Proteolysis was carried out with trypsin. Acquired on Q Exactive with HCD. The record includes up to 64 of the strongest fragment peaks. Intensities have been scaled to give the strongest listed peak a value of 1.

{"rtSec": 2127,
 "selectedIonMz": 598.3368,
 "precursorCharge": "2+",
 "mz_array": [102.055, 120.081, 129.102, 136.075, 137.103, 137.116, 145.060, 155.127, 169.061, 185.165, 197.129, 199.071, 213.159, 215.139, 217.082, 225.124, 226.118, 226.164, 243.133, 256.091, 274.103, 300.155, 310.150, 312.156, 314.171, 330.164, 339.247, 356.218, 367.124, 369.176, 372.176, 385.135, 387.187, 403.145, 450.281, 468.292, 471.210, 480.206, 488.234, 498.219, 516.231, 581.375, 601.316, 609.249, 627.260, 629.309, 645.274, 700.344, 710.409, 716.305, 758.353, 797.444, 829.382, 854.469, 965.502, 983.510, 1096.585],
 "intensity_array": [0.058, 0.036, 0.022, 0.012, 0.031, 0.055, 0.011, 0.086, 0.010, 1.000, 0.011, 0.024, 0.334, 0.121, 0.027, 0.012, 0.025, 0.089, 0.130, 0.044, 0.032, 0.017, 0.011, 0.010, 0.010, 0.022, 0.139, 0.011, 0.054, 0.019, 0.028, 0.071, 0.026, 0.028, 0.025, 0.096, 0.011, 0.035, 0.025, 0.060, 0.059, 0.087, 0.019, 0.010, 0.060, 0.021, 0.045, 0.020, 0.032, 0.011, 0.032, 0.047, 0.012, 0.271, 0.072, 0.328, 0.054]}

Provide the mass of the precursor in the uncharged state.
The m/z less the proton mass (1.00728), all multiplied by 2, is 1194.659 Da.

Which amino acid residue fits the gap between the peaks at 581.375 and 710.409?
Measured gap 129.034 versus residue mass 129.043: a match to glutamate (E).

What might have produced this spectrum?
VLEGSELELAK[Label:13C(6)15N(2)], firm

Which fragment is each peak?
- y1+, 155.127
- y2+, 226.164
- y3+, 339.247
- y4+, 468.292
- y5+, 581.375
- y6+, 710.409
- y7+, 797.444
- y8+, 854.469
- y9+, 983.510
- y10+, 1096.585
- b2+, 213.159
- y1-H2O+, 137.116
- y4-H2O+, 450.281
- y9-H2O+, 965.502
- a2+, 185.165
- GS internal, 145.060
- SE-H2O internal, 199.071
- LE-CO internal, 215.139
- SE internal, 217.082
- LE-H2O internal, 225.124
- LE internal, 243.133
- EGS-H2O internal, 256.091
- EGS internal, 274.103
- LEG internal, 300.155
- SEL-H2O internal, 312.156
- ELA internal, 314.171
- SEL internal, 330.164
- LEL internal, 356.218
- ELE internal, 372.176
- LEGS internal, 387.187
- EGSE internal, 403.145
- E immonium, 102.055

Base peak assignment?
The m/z 185.165 peak is a2+, meaning the first 2 residues (VL), charge 1+, minus CO.

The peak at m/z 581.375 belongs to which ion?
m/z 581.375 is due to y5+, that is, the last 5 residues (LELAK), charge 1+.

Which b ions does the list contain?
b2.

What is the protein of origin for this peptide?
Nuclear mitotic apparatus protein 1 (NUMA1, Q14980), residues 87 to 97.